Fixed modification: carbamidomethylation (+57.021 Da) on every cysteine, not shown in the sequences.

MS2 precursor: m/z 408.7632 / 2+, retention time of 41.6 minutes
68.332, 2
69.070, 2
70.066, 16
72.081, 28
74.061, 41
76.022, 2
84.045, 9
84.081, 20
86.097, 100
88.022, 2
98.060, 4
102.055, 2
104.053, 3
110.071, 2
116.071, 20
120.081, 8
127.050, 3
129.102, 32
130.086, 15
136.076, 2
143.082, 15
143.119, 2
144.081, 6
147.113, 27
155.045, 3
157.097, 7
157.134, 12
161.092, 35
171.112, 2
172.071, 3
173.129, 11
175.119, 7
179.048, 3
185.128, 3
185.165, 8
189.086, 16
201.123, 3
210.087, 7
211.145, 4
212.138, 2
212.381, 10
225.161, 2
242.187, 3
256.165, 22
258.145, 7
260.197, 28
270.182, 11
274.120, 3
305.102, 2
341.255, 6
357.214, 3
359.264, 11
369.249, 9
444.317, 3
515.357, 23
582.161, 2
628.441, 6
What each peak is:
m/z 147.113: y1 +K
m/z 260.197: y2 +L
m/z 359.264: y3 +V
m/z 515.357: y5 +GV
m/z 628.441: y6 +I
m/z 189.086: b2 +TS
m/z 129.102: y1-H2O
m/z 130.086: y1-NH3
m/z 242.187: y2-H2O
m/z 341.255: y3-H2O
m/z 74.061: a1
m/z 161.092: a2
m/z 143.119: internal IG-CO
m/z 157.097: internal GV
m/z 171.112: internal IG
m/z 173.129: internal SI-CO
m/z 201.123: internal SI
m/z 256.165: internal GVV
m/z 258.145: internal SIG
m/z 270.182: internal IGV
m/z 357.214: internal SIGV
m/z 369.249: internal IGVV
m/z 72.081: Imm-V
m/z 84.081: Imm-K-NH3
m/z 86.097: Imm-L/I
Top hit: TSIGVVLK
Match probability: 95%
PTMs: none; Molecular formula: C37H69N9O11; Error: +0.2 ppm; Intensity explained: 73%; Bonds covered: 5 of 7; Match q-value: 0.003; Observed mass: 815.512 Da; Residues whose order the peaks leave open: T1-S2, G4-V5

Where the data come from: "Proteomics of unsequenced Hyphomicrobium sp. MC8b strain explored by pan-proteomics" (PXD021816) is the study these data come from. Source organism: Hyphomicrobium sp. MC8b. Sample details: strain: MC8b; material: cells; medium: mineral minimal medium; time: exponential phase; genome: PRJEB40967. The proteins underwent trypsin digestion. Measurements were performed with Q Exactive HF as the instrument.